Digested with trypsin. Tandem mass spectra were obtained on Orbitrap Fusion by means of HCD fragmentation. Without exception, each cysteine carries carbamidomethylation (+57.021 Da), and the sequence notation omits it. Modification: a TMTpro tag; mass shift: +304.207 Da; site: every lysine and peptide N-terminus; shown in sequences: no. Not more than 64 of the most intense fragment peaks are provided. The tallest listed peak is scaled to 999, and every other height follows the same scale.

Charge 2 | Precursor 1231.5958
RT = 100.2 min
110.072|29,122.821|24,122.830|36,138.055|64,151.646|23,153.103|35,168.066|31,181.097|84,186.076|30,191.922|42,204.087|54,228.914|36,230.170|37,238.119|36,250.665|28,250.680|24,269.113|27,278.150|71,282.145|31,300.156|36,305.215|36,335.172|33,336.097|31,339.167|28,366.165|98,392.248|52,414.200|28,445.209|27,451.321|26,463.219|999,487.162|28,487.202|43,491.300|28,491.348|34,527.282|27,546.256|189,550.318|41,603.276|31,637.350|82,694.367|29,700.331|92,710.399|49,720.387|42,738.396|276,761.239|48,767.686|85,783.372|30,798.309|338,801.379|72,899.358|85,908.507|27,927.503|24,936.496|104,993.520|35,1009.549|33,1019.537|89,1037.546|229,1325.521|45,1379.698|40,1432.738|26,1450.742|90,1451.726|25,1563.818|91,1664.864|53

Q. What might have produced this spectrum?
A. SGTSTPTTPGSTAITPGT[Phospho]PPSY - confident

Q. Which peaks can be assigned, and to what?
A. {"y2": 269.113, "y3": 366.165, "y4": 463.219, "y7": 798.309, "y8": 899.358, "b1": 392.248, "b3": 550.318, "b4": 637.350, "b5": 738.396, "b7": 936.496, "b8": 1037.546, "b12": 1379.698, "b13": 1450.742, "b14": 1563.818, "b15": 1664.864, "y4-H2O": 445.209, "y5-H3PO4": 546.256, "y6-H3PO4": 603.276, "y7-H3PO4": 700.331, "y8-H3PO4": 801.379, "b5-H2O": 720.387, "b8-H2O": 1019.537, "b13-H2O": 1432.738, "a5": 710.399, "a7": 908.507, "a8": 1009.549, "internal PPS": 282.145, "internal TPT": 300.156, "internal PGT[Phospho]": 336.097, "internal PGSTA": 414.200, "internal PGSTAI": 527.282, "cleaved tag": 305.215}